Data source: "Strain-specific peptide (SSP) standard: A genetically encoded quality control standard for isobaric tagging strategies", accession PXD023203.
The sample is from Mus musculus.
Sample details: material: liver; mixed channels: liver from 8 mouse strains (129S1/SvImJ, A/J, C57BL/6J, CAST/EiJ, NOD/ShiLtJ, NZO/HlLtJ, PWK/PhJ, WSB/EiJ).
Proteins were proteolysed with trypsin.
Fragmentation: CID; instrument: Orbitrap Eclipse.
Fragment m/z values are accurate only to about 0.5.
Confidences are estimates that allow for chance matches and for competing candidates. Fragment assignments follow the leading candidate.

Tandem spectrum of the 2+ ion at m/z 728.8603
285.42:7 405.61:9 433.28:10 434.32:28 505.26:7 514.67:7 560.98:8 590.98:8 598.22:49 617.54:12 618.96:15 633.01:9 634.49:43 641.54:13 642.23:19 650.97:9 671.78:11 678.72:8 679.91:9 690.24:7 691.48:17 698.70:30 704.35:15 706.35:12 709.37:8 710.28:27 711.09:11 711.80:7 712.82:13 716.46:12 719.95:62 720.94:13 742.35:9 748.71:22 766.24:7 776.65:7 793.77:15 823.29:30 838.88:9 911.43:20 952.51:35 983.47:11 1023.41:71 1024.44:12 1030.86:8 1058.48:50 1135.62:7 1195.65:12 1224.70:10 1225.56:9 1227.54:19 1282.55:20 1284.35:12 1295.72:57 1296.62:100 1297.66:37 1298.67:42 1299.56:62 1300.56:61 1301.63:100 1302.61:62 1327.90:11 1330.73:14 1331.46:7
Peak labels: 709.37 (y5); 823.29 (y6 +N); 952.51 (y7 +E); 1023.41 (y8 +A); 434.32 (b1 +[+304.2071]-E); 505.26 (b2 +A); 634.49 (b3 +E); 911.43 (b5 +NY); 1058.48 (b6 +F); 1195.65 (b7 +H); 598.22 (b7(2+)); 1282.55 (b8 +S); 719.95 (precursor-H2O(2+)); 1024.44 (y8 M+1)
Interpretation: [+304.2071]-EAENYFHSR (very strong, 99%)
Calculated monoisotopic mass: 1455.7067 Da
Bond coverage: 8 of 8
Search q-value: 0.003
Measured neutral mass: 1455.706 Da
Residues whose order the peaks leave open: none